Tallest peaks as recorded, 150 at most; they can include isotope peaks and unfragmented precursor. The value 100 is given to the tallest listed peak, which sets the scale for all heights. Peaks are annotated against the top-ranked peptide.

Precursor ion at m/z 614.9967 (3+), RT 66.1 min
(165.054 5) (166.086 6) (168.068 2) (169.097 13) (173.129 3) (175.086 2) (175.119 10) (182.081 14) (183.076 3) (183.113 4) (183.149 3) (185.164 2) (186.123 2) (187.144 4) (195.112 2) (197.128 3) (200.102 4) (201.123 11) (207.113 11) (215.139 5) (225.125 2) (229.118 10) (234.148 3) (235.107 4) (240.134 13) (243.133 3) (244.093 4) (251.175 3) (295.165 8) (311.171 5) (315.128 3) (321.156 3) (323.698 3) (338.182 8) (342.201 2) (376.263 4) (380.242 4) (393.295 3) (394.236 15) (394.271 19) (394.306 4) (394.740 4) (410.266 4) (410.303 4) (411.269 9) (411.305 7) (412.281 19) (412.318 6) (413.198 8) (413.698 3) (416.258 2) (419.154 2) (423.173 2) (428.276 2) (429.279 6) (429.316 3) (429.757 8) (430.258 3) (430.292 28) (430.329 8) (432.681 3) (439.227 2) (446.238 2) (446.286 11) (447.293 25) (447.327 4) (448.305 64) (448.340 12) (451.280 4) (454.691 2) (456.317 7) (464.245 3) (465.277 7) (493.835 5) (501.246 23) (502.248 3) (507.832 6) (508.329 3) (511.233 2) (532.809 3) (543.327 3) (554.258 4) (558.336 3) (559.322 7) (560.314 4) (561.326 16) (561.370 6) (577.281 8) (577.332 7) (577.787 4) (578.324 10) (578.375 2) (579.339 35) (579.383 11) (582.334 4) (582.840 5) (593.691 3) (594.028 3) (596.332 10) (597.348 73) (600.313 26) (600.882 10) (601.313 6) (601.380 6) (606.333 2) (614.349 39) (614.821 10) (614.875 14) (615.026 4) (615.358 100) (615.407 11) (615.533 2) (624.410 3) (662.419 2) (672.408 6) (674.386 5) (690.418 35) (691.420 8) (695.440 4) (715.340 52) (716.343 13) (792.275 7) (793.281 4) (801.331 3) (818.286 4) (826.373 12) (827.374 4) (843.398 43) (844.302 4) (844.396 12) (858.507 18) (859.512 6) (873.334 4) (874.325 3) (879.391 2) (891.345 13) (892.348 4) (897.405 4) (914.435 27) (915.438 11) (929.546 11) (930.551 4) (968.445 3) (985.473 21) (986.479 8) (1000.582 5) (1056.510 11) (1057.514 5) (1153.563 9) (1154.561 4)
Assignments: 175.119 -> y(1), 338.182 -> y(2), 501.246 -> y(3), 600.313 -> y(4), 715.340 -> y(5), 843.398 -> y(6), 914.435 -> y(7), 985.473 -> y(8), 1056.510 -> y(9), 1153.563 -> y(10), 577.281 -> y(10) 2+, 235.107 -> b(2), 464.245 -> b(4), 577.332 -> b(5), 690.418 -> b(6), 394.236 -> b(7) 2+, 858.507 -> b(8), 429.757 -> b(8) 2+, 929.546 -> b(9), 465.277 -> b(9) 2+, 1000.582 -> b(10), 321.156 -> y(2)-NH3, 826.373 -> y(6)-NH3, 413.198 -> y(6)-H2O 2+, 897.405 -> y(7)-NH3, 968.445 -> y(8)-NH3, 446.238 -> b(4)-H2O, 559.322 -> b(5)-H2O, 672.408 -> b(6)-H2O, 207.113 -> a(2), 662.419 -> a(6), 240.134 -> internal PAA, 311.171 -> internal PAAA, 315.128 -> internal AQD, 439.227 -> internal PAAAQ, 456.317 -> internal KTIL, 554.258 -> internal PAAAQD, 394.740 -> b(7) 2+ isotope, 413.698 -> y(6)-H2O 2+ isotope, 430.258 -> b(8) 2+ isotope, 502.248 -> y(3) isotope, 577.787 -> y(10) 2+ isotope, 601.313 -> y(4) isotope, 691.420 -> b(6) isotope, 716.343 -> y(5) isotope, 827.374 -> y(6)-NH3 isotope, 844.396 -> y(6) isotope, 859.512 -> b(8) isotope, 915.438 -> y(7) isotope, 930.551 -> b(9) isotope, 986.479 -> y(8) isotope, 1057.514 -> y(9) isotope, 1154.561 -> y(10) isotope
ID: SFKTILPAAAQDVYYR
Certainty: confident
Other contenders: none found
Chemical formula: C86H131N21O24
Precursor error: +0.4 ppm
Bond coverage: 13 of 15
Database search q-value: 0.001
Protein match: Dolichyl-diphosphooligosaccharide--protein glycosyltransferase subunit 1 (RPN1, P04843)
Residues: 279-294
Organism: Homo sapiens
Measured neutral mass: 1841.968 Da

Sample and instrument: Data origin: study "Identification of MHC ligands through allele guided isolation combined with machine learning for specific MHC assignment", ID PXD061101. Sample source (organism): Homo sapiens. Sample conditions: strain: LP-1; material: cell line MHC class I immunopeptides; extract: sequential acetonitrile elution (mix). No protease step here; the peptides were measured undigested. Recorded with HCD fragmentation (instrument: Q Exactive).